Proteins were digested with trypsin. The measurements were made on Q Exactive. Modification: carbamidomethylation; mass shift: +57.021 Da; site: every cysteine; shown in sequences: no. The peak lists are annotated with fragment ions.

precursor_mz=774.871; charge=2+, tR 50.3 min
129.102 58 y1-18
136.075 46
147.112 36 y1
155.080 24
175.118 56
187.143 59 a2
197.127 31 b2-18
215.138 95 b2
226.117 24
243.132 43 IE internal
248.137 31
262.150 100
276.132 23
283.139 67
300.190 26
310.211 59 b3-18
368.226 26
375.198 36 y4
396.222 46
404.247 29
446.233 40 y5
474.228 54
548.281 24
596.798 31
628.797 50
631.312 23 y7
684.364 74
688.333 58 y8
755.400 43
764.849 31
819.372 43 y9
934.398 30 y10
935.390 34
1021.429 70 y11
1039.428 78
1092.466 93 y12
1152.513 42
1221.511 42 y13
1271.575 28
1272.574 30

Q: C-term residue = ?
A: It is lysine (K).

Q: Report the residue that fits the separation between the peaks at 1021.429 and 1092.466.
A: The residue matching the gap of 71.037 is alanine (A), residue mass 71.037.

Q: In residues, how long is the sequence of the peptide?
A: 16 residues.

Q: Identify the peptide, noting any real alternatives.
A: LTIEASDMGGQAGGNK (0.99)
Likely also present: GPQLICTGSDDGTVK/2 at m/z 774.37, with b2 155.080, b3 283.139, b4 396.222, y4 404.247, y10 1039.428, y11 1152.513